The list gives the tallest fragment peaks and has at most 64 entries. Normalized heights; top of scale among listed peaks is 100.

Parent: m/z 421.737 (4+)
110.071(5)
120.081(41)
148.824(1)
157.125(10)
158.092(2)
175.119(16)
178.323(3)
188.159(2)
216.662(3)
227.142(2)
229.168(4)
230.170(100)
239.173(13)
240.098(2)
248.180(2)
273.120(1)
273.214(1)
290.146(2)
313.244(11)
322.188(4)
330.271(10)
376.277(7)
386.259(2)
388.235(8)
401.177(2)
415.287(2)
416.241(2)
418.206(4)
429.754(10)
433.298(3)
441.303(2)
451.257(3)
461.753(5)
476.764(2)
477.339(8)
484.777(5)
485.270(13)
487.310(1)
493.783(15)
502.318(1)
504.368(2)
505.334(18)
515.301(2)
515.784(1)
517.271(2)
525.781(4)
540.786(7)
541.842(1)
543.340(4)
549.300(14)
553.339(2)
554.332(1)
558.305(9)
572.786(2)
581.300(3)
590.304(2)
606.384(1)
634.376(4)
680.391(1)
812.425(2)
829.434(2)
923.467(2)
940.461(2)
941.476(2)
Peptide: K(+229.16)FEQM(+15.99)K(+229.16)QDR (strong, 95%)
Mods: a TMT 6/10/11-plex tag on K1, oxidation on M5 and a TMT 6/10/11-plex tag on K6; Formula: C67[13C]8H124N18[15N]2O21S; Monoisotopic mass: 1682.9180 Da; Explained intensity: 63%; Bonds covered: 7 of 8; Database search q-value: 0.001; Residues whose order the peaks leave open: K1-F2
Fragment matches: whole tag 230.170 | imm(F) 120.081 | b2 505.334 | y1 175.119 | y6-CH4SO++ 493.783 | y5-CH4SO++ 429.754 | a1 330.271 | y7-CH4SO++ 558.305 | y4++ 388.235 | a2 477.339 | y5++ 461.753 | b3 634.376 | y6++ 525.781 | y3 418.206 | y7-H2O++ 581.300 | y6-NH3++ 517.271 | y7++ 590.304 | y2 290.146 | y1-NH3 158.092 | y3-NH3 401.177 | y2-NH3 273.120 | a3 606.384

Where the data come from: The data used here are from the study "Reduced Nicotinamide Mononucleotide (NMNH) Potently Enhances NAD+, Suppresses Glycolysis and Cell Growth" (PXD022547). The analysed material came from Homo sapiens. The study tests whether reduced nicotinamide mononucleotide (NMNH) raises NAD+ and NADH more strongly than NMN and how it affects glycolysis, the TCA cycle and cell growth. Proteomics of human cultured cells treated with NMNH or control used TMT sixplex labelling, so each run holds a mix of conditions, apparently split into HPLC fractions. The sample: material: cultured cells. For digestion, trypsin was used. Fragmentation: HCD; instrument: Orbitrap Fusion Lumos.